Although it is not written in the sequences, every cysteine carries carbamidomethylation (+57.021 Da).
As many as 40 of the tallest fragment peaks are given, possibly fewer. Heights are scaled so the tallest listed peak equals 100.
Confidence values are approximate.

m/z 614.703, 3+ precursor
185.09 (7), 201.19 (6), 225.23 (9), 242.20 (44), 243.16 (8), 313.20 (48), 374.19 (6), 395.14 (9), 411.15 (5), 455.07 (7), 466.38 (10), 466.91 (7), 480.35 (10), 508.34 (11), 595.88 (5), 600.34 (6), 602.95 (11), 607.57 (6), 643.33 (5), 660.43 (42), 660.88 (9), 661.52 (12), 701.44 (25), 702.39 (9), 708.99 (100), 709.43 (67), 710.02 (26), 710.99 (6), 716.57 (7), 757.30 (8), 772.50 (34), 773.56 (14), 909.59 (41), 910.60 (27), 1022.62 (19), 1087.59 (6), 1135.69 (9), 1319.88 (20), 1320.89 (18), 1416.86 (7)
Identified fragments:
mz,ion
374.19,y4
600.34,y6
701.44,y7
772.50,y8
909.59,y9
1022.62,y10
1135.69,y11
1319.88,y13
660.43,y13^2
1416.86,y14
708.99,y14^2
242.20,b2
313.20,b3
602.95,y12-H2O^2
225.23,b2-NH3
702.39,y7 iso1
773.56,y8 iso1
910.60,y9 iso1
1320.89,y13 iso1
Peptide call: LQALPPSLLHATLLAAGR [0.99]
Monoisotopic mass: 1841.0887 Da
Explained intensity: 67%
Cleavages seen: 11 of 17
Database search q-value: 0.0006

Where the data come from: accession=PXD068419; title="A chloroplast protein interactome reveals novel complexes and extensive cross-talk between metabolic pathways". Sample origin: Chlamydomonas reinhardtii. Proteolysis was carried out with trypsin. Instrument for these spectra: Orbitrap Fusion Lumos. Fragments were measured at unit resolution, so match them within 0.5 m/z.